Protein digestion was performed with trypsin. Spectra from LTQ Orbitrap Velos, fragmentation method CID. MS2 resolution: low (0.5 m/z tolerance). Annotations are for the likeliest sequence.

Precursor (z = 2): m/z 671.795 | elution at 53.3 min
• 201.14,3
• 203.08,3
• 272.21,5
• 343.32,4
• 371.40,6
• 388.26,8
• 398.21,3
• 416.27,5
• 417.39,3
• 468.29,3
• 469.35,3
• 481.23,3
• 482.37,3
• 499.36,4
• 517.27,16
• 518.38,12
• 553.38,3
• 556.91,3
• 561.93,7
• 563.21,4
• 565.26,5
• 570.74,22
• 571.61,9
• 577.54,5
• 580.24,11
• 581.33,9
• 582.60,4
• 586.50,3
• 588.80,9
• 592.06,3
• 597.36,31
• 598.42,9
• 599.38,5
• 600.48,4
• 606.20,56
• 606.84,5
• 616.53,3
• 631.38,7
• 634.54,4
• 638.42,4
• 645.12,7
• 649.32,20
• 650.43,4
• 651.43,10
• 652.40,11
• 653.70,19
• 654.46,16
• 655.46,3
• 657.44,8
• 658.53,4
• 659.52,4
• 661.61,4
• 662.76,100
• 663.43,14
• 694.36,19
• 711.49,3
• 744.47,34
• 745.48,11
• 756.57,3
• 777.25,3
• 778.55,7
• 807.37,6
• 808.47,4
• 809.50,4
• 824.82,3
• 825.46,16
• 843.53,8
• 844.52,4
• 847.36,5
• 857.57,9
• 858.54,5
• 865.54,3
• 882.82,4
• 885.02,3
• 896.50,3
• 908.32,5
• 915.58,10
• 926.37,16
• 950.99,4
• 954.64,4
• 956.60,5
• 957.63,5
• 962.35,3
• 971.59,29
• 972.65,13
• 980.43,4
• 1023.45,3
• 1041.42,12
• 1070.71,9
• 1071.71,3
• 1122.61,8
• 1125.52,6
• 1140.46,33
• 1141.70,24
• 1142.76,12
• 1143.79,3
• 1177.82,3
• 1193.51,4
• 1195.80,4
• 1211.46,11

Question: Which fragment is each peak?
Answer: 203.08: y2+ +AL, 649.32: y6+, 980.43: y9+ +DSE, 565.26: b5+, 694.36: b6+ +E, 825.46: b7+ +M, 926.37: b8+ +T, 1041.42: b9+ +D, 1140.46: b10+ +V, 1211.46: b11+ +A, 631.38: y6-H2O+, 847.36: y8-H2O+, 962.35: y9-H2O+, 1125.52: y10-H2O+, 807.37: b7-H2O+, 908.32: b8-H2O+, 1023.45: b9-H2O+, 1193.51: b11-H2O+, 662.76: prec-H2O++, 650.43: y6+ isotope

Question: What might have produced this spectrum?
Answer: AQYDSEMTDVAL (confidence 99%)

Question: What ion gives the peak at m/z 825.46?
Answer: Identity of m/z 825.46: b7+ - the first 7 residues (AQYDSEM), charge 1+.

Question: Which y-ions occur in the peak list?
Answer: y2, y6 and y9.

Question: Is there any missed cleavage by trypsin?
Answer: None.

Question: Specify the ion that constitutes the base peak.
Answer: m/z 662.76 is assigned as prec-H2O++, that is, the whole peptide after loss of water.